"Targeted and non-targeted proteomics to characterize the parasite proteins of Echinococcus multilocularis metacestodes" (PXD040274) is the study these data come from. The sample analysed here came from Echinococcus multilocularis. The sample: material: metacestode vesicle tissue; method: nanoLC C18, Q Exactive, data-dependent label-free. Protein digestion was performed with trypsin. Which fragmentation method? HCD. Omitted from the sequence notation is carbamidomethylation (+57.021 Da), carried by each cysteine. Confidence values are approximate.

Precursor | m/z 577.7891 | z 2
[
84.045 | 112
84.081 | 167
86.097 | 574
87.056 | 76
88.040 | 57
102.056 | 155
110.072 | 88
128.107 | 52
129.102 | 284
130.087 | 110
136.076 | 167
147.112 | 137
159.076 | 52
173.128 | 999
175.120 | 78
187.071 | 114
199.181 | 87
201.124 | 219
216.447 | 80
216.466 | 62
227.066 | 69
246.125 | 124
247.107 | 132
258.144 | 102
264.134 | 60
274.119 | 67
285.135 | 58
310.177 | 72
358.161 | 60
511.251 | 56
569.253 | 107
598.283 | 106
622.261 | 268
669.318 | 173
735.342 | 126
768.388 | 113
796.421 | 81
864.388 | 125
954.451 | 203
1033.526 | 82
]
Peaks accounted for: 147.112 -> y1, 310.177 -> y2, 511.251 -> y4, 598.283 -> y5, 669.318 -> y6, 768.388 -> y7, 954.451 -> y9, 201.124 -> b2, 258.144 -> b3, 129.102 -> y1-H2O, 130.087 -> y1-NH3, 173.128 -> a2, 159.076 -> internal-AS, 187.071 -> internal-GE, 84.045 -> E-H2O immonium, 84.081 -> K-NH3 immonium, 86.097 -> L/I immonium, 87.056 -> N immonium, 102.056 -> E immonium, 136.076 -> Y immonium
Top candidate: SIGEVASSNYK (0.99)
Modifications: none | Formula: C49H79N13O19 | Precursor mass error: +1.8 ppm | Share of listed intensity explained: 68% | Bonds covered: 8 of 10 | Source protein: Ng dimethylarginine dimethylaminohydrolase (EmuJ_000423300, A0A068Y1Q5) | Observed mass: 1153.564 Da | Order not shown by the fragments: S1-I2, S8-N9